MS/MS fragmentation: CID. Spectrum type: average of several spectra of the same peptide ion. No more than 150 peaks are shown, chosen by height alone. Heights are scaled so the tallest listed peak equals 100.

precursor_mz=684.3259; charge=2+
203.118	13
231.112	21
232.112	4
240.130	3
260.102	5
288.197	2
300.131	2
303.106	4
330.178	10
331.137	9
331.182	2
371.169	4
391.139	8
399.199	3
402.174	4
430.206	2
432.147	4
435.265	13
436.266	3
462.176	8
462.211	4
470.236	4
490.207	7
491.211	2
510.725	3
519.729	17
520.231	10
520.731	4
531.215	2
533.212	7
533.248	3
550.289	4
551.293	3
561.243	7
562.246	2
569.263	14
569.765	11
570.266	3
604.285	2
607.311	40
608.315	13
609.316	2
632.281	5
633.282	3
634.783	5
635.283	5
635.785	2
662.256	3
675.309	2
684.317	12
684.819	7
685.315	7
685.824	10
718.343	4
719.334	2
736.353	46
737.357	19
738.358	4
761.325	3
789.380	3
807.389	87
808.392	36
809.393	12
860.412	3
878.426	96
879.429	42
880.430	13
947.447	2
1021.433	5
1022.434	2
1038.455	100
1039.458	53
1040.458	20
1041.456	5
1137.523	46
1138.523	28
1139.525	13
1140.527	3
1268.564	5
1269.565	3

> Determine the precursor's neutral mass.
Neutral mass: 1366.637 Da; formula: (m/z − 1.00728) × 2.

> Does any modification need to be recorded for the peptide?
Yes: carbamidomethylation on C4.

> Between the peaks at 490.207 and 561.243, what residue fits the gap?
Here the gap is 71.036, a match for alanine (A) with its residue mass of 71.037.

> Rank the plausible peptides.
VMVC(cam)AAEGDFLR (confidence 99%)

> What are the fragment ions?
203.12 is a2 | 231.11 is b2 | 232.11 is int. VC(cam)-CO | 260.10 is int. VC(cam) | 288.20 is y2 | 303.11 is int. C(cam)AA | 330.18 is b3 | 331.14 is int. VC(cam)A | 331.18 is b3 13C | 391.14 is int. MVC(cam) | 402.17 is int. VC(cam)AA | 432.15 is int. C(cam)AAE | 435.27 is y3 | 436.27 is y3 13C | 462.18 is int. MVC(cam)A | 462.21 is a4 | 490.21 is b4 | 491.21 is b4 13C | 510.73 is y9-H2O(2+) | 519.73 is y9(2+) | 520.23 is y9(2+) 13C | 520.73 is y9(2+) 13C2 | 533.25 is a5 | 550.29 is y4 | 551.29 is y4 13C | 561.24 is b5 | 562.25 is b5 13C | 569.26 is y10(2+) | 569.77 is y10(2+) 13C | 570.27 is y10(2+) 13C2 | 604.29 is a6 | 607.31 is y5 | 608.32 is y5 13C | 609.32 is y5 13C2 | 632.28 is b6 | 633.28 is b6 13C | 634.78 is y11(2+) | 635.28 is y11(2+) 13C | 635.79 is y11(2+) 13C2 | 675.31 is precursor-H2O(2+) | 684.32 is precursor(2+) | 684.82 is precursor(2+) 13C | 685.32 is precursor(2+) 13C2 | 685.82 is precursor(2+) 13C3 | 718.34 is y6-H2O | 719.33 is y6-NH3 | 736.35 is y6 | 737.36 is y6 13C | 738.36 is y6 13C2 | 761.33 is b7 | 789.38 is y7-H2O | 807.39 is y7 | 808.39 is y7 13C | 809.39 is y7 13C2 | 860.41 is y8-H2O | 878.43 is y8 | 879.43 is y8 13C | 880.43 is y8 13C2 | 1021.43 is y9-NH3 | 1022.43 is y9-NH3 13C | 1038.46 is y9 | 1039.46 is y9 13C | 1040.46 is y9 13C2 | 1041.46 is y9 13C3 | 1137.52 is y10 | 1138.52 is y10 13C | 1139.53 is y10 13C2 | 1140.53 is y10 13C3 | 1268.56 is y11 | 1269.57 is y11 13C

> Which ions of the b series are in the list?
b2, b3, b4, b5, b6 and b7.

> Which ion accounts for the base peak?
That peak, m/z 1038.455, is y9: the last 9 residues (CAAEGDFLR), charge 1+.

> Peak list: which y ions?
y2, y3, y4, y5, y6, y7, y8, y9, y10 and y11.